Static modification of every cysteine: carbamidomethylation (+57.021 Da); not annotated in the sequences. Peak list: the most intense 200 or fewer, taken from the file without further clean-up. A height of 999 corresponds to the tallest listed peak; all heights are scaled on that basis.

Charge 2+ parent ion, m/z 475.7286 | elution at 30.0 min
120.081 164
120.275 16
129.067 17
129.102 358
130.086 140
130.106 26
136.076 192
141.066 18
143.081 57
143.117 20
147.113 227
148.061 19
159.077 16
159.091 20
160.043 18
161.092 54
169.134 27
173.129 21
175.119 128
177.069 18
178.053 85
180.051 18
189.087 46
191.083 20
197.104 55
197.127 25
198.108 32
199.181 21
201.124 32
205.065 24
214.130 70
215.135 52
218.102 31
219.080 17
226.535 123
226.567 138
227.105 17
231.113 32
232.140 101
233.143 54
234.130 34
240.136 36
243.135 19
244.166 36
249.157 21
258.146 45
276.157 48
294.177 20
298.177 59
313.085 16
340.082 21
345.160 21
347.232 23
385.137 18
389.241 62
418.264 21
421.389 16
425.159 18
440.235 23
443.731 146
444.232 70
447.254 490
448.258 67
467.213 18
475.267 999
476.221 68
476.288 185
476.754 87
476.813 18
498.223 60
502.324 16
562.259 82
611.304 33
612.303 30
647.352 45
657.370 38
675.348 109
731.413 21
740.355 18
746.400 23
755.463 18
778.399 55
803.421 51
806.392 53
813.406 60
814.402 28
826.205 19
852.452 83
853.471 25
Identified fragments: 147.113 (y1), 276.157 (y2), 389.241 (y3), 502.324 (y4), 746.400 (y6), 803.421 (y7), 205.065 (b2), 129.102 (y1-H2O), 130.086 (y1-NH3), 258.146 (y2-H2O), 141.066 (b2-CH4SO), 385.137 (b4-CH4SO), 498.223 (b5-CH4SO), 611.304 (b6-CH4SO), 177.069 (a2), 443.731 (p-CH4SO++), 467.213 (p-NH3++), 130.106 (y1-H2O M+1), 444.232 (p-CH4SO++ M+1)
Peptide matches:
- M[Oxidation]GEDILEK 0.99
Mods: oxidation on M1
Mass error: -0.0 ppm
Bonds covered: 6 of 7
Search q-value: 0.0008
Order not fixed by the main ion series: E3-D4

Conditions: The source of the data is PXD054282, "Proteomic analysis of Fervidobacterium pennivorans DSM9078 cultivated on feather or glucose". Sample origin: Fervidobacterium pennivorans DSM 9078. Sample details: strain: DSM 9078; genome: CP003260. Digestion was done with trypsin. Run on Orbitrap Exploris 480.